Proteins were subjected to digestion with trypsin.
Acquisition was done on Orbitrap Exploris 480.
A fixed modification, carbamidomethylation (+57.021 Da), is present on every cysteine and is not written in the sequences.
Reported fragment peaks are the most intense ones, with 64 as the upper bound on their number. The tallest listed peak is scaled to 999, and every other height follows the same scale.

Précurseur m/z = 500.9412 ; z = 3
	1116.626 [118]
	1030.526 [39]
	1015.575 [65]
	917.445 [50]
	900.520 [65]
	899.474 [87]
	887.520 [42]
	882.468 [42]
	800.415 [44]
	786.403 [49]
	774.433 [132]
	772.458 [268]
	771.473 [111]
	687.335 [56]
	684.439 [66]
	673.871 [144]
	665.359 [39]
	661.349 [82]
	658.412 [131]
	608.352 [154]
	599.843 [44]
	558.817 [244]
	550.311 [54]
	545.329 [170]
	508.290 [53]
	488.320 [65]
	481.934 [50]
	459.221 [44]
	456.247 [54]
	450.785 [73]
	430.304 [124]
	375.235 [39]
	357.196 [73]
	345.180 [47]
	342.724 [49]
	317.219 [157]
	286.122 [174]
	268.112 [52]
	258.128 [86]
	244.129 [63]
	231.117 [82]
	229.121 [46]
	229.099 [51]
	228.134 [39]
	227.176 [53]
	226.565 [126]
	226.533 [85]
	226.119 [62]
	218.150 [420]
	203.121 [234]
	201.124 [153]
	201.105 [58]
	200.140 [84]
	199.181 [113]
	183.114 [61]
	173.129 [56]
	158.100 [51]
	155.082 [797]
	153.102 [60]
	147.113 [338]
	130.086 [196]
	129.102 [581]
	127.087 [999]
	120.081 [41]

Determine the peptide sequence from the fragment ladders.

Precursor m/z 500.9412, charge 3+, neutral mass 1499.802 Da.

y ladder from the C-terminus, baseline water + proton = 19.018:
y1 147.113: +128.095 = K
y2 218.150: +71.037 = A
y3 317.219: +99.069 = V
y4 430.304: +113.085 = L/I
y5 545.329: +115.025 = D
y6 658.412: +113.083 = L/I
y7 772.458: +114.046 = N
y9 1015.575: +243.117 = perhaps D + K, or G + W, or R + S (order unknown)
y10 1116.626: +101.051 = T
The last y ion falls 384.18 short of MH+, which corresponds to residues left unassigned

b fragments, read from the N-terminus, starting with one proton (1.007):
b2 155.082: +154.075 = perhaps G + P (order unknown)
b3 286.122: +131.040 = M

Joining the ladders at b 286.122 and y 1116.626: 99.07 = V

From these steps alone: [gap 154.075]MVT[gap 243.117]NLDLVAK. Mass does not tell L from I, so L stands for either.

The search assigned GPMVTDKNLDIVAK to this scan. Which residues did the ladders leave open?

GP accounts for the 154.075 gap (calc. 154.074).
DK accounts for the 243.117 gap (calc. 243.122).
The peptide's calculated mass is 1499.802 Da.

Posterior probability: 95%
Peak annotations: 147.11 (y1+); 218.15 (y2+); 317.22 (y3+); 430.30 (y4+); 545.33 (y5+); 658.41 (y6+); 772.46 (y7+); 450.79 (y8++); 1015.58 (y9+); 508.29 (y9++); 1116.63 (y10+); 558.82 (y10++); 608.35 (y11++); 673.87 (y12++); 481.93 (y13+++); 155.08 (b2+); 286.12 (b3+); 129.10 (y1-H2O+); 130.09 (y1-NH3+); 200.14 (y2-H2O+); 201.12 (y2-NH3+); 599.84 (y11-NH3++); 665.36 (y12-NH3++); 268.11 (b3-H2O+); 127.09 (a2+); 258.13 (a3+); 201.11 (int PM-CO); 203.12 (int MV-CO); 228.13 (int NL); 229.10 (int PM); 231.12 (int MV); 244.13 (int DK); 456.25 (int NLDI); 459.22 (int TDKN)
Further peaks fit a co-eluting peptide: EVSPVLISR/2 at m/z 500.30, with 375.24 (y3+); 488.32 (y4+); 684.44 (y6+); 771.47 (y7+)